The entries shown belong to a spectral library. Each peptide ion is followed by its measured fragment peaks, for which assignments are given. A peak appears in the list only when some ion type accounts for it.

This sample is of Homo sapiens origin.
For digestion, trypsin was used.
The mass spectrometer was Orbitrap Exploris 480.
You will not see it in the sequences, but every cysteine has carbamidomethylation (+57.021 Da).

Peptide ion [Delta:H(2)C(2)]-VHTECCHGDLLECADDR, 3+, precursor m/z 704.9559
925.858	100 y(15)++
1163.499	96 y(10)
235.156	96 a(2)
290.144	76 y(2)
765.283	72 y(6)
110.072	69 imm H
878.367	65 y(7)
561.709	64 b(9)++
552.703	60 b(9)-H2O++
175.119	46 y(1)
991.451	46 y(8)
636.240	43 y(5)
698.951	30 precursor-H2O+++
810.814	29 y(13)++
1106.479	29 y(9)
263.151	26 b(2)
618.249	23 b(10)++
1300.559	22 y(11)
650.784	20 y(11)++
609.245	18 b(10)-H2O++
133.044	17 imm C(cam)
916.852	15 y(15)-H2O++
875.334	14 y(14)++
730.302	12 b(12)-H2O++
476.207	11 y(4)
813.310	11 b(6)
994.381	11 y(16)++
747.271	10 y(6)-H2O
Match probability: 85%